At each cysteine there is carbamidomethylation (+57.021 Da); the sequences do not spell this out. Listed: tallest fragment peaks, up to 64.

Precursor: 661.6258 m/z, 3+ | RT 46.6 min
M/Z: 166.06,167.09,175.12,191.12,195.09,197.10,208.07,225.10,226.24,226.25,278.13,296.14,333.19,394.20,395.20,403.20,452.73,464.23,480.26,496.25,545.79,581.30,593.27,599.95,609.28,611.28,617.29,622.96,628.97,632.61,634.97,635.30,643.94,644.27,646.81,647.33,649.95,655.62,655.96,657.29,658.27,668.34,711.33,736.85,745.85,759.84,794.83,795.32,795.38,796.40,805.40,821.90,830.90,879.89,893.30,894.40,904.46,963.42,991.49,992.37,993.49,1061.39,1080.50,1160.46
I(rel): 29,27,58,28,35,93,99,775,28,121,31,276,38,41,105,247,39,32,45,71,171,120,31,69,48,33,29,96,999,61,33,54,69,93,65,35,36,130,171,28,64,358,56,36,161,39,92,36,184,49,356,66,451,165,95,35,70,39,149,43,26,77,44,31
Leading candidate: SHAVS(+79.97)ESDVSVHSTFASR [secure]
Formula: C79H124N25O33P
Calculated monoisotopic mass: 1981.8531 Da
Precursor mass error: +1.2 ppm
Matched intensity: 83%
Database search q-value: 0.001
Observed mass: 1981.856 Da
Specificity: one end was not made by the enzyme
Peak assignments:
- 175.12: y1
- 197.10: a2
- 225.10: b2
- 278.13: b3-18
- 296.14: b3
- 333.19: y3
- 394.20: y7-18^2
- 395.20: b4
- 403.20: y7^2
- 452.73: y8^2
- 464.23: b5-98
- 480.26: y4
- 496.25: y9^2
- 545.79: y10^2
- 581.30: y5
- 593.27: b6-98
- 609.28: b12-98^2
- 628.97: prec-98^3
- 632.61: y17^3
- 646.81: y12^2
- 655.62: prec-18^3
- 655.96: prec-17^3
- 658.27: b12^2
- 668.34: y6
- 711.33: y13^2
- 745.85: y14-98^2
- 794.83: y14^2
- 795.38: y15-98^2
- 805.40: y7
- 830.90: y16-98^2
- 879.89: y16^2
- 893.30: b8
- 894.40: b9-98
- 904.46: y8
- 991.49: y9
- 992.37: b9
- 1061.39: b10-18
- 1080.50: b11-98
- 1160.46: b11-18

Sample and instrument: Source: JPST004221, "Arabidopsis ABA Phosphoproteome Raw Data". The analysed material came from Arabidopsis thaliana. The digestion used trypsin. These are HCD spectra acquired on Q Exactive.